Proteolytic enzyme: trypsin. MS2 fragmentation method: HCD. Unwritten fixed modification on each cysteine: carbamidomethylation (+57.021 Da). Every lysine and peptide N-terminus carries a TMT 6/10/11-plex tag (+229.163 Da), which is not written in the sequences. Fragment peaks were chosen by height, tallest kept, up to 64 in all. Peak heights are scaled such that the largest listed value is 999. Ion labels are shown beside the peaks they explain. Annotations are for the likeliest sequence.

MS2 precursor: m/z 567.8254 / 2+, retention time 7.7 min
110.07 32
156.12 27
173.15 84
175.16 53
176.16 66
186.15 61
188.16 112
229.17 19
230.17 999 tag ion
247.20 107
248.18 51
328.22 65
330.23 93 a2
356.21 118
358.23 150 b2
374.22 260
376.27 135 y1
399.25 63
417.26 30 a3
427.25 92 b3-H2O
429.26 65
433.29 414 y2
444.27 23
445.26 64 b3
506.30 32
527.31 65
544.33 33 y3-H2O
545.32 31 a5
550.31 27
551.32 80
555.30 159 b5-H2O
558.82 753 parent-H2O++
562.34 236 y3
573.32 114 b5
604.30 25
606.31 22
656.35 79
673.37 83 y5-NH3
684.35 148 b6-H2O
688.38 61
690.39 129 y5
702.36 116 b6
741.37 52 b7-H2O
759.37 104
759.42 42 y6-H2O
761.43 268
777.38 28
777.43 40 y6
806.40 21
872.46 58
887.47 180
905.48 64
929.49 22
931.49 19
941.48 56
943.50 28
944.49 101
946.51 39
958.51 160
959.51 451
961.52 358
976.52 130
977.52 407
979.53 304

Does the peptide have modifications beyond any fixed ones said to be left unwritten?
No, none.

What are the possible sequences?
1. GASAGEGK (0.99)

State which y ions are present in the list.
y1, y2, y3, y5 and y6.